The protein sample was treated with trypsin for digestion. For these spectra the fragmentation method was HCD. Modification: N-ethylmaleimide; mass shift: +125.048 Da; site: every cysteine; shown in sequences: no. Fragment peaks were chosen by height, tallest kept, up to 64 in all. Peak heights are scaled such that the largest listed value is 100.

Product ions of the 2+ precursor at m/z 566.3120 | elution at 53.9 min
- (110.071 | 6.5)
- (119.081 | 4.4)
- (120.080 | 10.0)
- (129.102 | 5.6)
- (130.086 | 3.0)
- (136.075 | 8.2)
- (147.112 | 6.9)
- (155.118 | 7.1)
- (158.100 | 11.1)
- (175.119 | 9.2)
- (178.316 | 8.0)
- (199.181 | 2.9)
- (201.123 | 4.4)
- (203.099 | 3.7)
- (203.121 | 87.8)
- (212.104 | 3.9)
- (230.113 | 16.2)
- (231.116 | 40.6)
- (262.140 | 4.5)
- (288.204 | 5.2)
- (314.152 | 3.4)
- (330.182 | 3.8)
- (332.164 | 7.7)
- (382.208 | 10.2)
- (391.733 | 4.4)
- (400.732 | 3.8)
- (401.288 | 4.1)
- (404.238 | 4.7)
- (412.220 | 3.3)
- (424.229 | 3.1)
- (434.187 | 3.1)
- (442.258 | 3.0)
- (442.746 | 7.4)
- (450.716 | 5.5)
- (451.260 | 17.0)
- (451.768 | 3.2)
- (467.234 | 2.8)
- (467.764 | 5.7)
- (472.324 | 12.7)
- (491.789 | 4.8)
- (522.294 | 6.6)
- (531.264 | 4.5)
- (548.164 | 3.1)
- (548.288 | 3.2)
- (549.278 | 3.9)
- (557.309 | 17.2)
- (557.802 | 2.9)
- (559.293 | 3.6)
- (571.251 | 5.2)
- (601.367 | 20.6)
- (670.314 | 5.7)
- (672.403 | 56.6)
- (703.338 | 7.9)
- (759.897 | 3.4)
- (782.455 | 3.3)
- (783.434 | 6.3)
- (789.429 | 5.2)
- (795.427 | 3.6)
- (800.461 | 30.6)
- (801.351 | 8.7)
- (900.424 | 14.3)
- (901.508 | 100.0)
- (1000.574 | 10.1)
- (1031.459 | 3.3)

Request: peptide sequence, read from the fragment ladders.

Precursor m/z = 566.3120, charge = 2+, neutral mass = 1130.609 Da.

With water plus a proton (19.018) as the starting point, the y ladder from the C-terminus reads:
y1 175.119: +156.101 = R
y2 288.204: +113.085 = L/I
y3 401.288: +113.084 = L/I
y4 472.324: +71.036 = A
y5 601.367: +129.043 = E
y6 672.403: +71.036 = A
y7 800.461: +128.058 = Q
y8 901.508: +101.047 = T
y9 1000.574: +99.066 = V
The last y ion falls 131.04 short of MH+, which corresponds to M

For the b series, read from the N-terminus and start from a proton (1.007):
b2 231.116: +230.109 = a gap (could be E + T, or M + V, in either order)
b3 332.164: +101.048 = T
b5 531.264: +199.100 = a gap (could be A + Q, in either order)

The peptide MVTQAEALLR is the match, with a theoretical mass of 1130.612 Da. Telling L from I takes more than these masses.

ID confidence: 99%
Fragment annotation: 901.508: y8+ | 203.121: a2+ | 672.403: y6+ | 231.116: b2+ | 800.461: y7+ | 601.367: y5+ | 557.309: p-H2O++ | 451.260: y8++ | 230.113: internal TQ | 472.324: y4+ | 1000.574: y9+ | 175.119: y1+ | 332.164: b3+ | 442.746: y8-NH3++ | 783.434: y7-NH3+ | 288.204: y2+ | 491.789: y9-H2O++ | 531.264: b5+ | 201.123: internal VT | 391.733: y7-H2O++ | 401.288: y3+ | 212.104: internal TQ-H2O | 400.732: y7++ | 314.152: b3-H2O+ | 782.455: y7-H2O+ | 442.258: y8-H2O++ | 557.802: p-NH3++